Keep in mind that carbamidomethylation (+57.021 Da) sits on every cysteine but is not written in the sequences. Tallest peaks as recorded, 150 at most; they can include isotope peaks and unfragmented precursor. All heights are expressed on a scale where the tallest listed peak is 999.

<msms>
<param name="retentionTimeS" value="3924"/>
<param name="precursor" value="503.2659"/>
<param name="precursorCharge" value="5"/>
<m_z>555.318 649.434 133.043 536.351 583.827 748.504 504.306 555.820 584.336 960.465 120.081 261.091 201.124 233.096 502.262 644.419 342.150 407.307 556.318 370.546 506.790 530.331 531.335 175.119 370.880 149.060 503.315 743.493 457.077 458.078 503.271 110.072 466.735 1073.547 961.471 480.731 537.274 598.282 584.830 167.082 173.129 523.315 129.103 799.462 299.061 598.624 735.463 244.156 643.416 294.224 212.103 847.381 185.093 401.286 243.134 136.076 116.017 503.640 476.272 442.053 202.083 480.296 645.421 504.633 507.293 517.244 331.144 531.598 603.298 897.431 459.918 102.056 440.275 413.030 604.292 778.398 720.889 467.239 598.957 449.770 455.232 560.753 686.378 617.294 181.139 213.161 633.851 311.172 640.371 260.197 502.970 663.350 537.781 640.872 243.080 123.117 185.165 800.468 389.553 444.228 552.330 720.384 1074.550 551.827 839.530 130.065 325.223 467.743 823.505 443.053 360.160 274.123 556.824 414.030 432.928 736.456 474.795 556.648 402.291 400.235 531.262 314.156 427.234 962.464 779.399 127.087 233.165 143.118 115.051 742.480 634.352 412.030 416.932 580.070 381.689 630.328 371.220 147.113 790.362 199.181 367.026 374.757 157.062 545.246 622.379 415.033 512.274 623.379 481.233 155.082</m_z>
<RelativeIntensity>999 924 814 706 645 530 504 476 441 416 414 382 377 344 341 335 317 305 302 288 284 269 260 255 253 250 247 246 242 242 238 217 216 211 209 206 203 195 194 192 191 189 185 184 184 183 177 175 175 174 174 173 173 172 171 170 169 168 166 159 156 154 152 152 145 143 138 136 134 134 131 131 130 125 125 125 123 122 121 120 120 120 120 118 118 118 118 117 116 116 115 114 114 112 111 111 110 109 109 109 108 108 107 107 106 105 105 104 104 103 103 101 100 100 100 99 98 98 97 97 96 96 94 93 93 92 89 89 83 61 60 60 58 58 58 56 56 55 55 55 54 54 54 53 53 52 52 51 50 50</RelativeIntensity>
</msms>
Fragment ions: y1 (175.12) | y3 (440.28) | y5 (686.38) | y6 (799.46) | y6^2 (400.24) | y7^2 (449.77) | y8^2 (506.79) | y9^2 (555.32) | y9^3 (370.55) | y10^2 (583.83) | y10^3 (389.55) | y11^2 (640.37) | y12^2 (720.38) | b4 (517.24) | b5 (630.33) | b6 (790.36) | b7 (847.38) | b8 (960.47) | b8^2 (480.73) | b9 (1073.55) | b9^2 (537.27) | b10^2 (617.29) | y5-CH4SO (622.38) | y6-CH4SO (735.46) | y8-CH4SO^2 (474.80) | y9-CH4SO^2 (523.32) | y10-CH4SO^2 (551.83) | internal-PNV (311.17) | internal-ICG (331.14) | internal-ICGI (444.23) | immonium H (110.07) | immonium C(cam) (133.04) | y9^3 isotope (370.88) | b8^2 isotope (481.23) | y8^2 isotope (507.29) | b9^2 isotope (537.78) | y10-CH4SO^2 isotope (552.33) | y9^2 isotope (555.82) | y9^2 2nd isotope (556.32) | y9^2 3rd isotope (556.82) | y11^2 isotope (640.87) | y12^2 isotope (720.89) | y6 isotope (800.47) | b8 isotope (961.47) | b9 isotope (1074.55)
Possible identities:
  LKCDICGIICIGPNVLM(ox)VHKR | 0.99
Molecular formula: C107H186N32O29S4 | Monoisotopic mass: 2511.2946 Da | From protein: DNA-binding protein Ikaros (IKZF1, Q13422) | Protein positions: 117-137 | Observed mass: 2511.293 Da | Stretches of unproven order: L1-D4, M17-V18, H19-K20

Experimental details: The sample material stems from Homo sapiens. Recorded for this sample: strain: Jurkat; extract: K-GG peptide immunoprecipitation; method: SILAC triple labelling (light/medium/heavy), basic reversed-phase fractionation; fraction: basic reversed-phase fraction 4. Peptides were generated by digestion with trypsin. Fragmentation was carried out by HCD.